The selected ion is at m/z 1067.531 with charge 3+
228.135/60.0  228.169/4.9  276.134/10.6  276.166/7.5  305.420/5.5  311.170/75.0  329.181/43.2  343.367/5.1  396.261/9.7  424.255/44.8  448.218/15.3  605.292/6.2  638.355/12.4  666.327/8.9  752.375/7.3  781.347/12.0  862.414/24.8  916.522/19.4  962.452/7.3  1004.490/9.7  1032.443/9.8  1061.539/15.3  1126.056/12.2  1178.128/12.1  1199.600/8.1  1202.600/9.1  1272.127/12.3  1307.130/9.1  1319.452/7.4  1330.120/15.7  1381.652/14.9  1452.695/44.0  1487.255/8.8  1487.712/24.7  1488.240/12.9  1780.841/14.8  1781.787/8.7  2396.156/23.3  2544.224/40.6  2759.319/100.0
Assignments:
448.218,y3
666.327,y5
781.347,y6
1032.443,y8
1452.695,y12
1780.841,y16
1004.490,y18 2+
2396.156,y22
1272.127,y23 2+
2759.319,y25
1487.255,y27 2+
228.135,b2
329.181,b3
862.414,b8
1126.056,y20-NH3 2+
311.170,b3-H2O
424.255,b4-H2O
1061.539,precursor-H2O 3+
276.134,int(FGA)
Matches: {"[Carbamidomethyl]-VATLTDFGAFLNLGGVDGLLHNHDAFWDK": "uncertain"}

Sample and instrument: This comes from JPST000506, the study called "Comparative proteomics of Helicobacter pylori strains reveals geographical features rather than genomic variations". Experimental condition: organism: Helicobacter pylori. Peptides were produced with trypsin as the protease.